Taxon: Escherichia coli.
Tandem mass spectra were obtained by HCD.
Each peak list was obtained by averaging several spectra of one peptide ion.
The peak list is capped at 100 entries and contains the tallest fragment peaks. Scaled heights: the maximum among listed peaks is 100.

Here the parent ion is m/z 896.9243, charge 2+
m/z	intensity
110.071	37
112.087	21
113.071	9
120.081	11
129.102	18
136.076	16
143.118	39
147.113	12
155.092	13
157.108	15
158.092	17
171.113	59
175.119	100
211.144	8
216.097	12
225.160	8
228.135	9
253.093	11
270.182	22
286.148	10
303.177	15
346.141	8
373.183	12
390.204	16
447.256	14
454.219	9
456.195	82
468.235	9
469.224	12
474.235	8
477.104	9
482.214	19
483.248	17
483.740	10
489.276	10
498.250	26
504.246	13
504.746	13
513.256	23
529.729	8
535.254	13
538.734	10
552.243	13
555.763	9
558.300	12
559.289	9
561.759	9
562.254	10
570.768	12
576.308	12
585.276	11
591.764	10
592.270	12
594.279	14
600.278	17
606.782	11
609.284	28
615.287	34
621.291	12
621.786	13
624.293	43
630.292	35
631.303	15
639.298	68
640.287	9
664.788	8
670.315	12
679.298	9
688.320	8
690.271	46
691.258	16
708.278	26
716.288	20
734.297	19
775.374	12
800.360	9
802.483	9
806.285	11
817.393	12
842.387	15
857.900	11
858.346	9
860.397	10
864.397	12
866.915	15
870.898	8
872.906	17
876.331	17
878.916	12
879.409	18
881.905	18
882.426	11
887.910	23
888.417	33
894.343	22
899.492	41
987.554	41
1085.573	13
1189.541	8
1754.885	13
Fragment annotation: y1 +R = 175.119, y2 +Q = 303.177, y3 +S = 390.204, y4 +V = 489.276, y5 +S = 576.308, y7 +II = 802.483, y9 +AN = 987.554, b2 +AV = 171.113, b3 +V = 270.182, b6 +MD[Cation:K]H = 691.258, b7 +D = 806.285, b11++ = 609.284, y1-H2O = 157.108, y1-NH3 = 158.092, y2-NH3 = 286.148, y3-NH3 = 373.183, y5-H2O = 558.300, y5-NH3 = 559.289, y8-NH3 = 899.492, y10-NH3 = 1085.573, b11-H2O++ = 600.278, a2 = 143.118, p-H2O++ = 887.910, p-NH3++ = 888.417, immonium H = 110.071, immonium R-NH3 = 112.087
Sequences that fit:
1. AVVMDHDANIISVSQR, carrying a potassium ion in place of a proton (+37.956 Da) at an undetermined site (secure, 99%)
Protein match: Glycerol kinase (glpK, P0A6F3)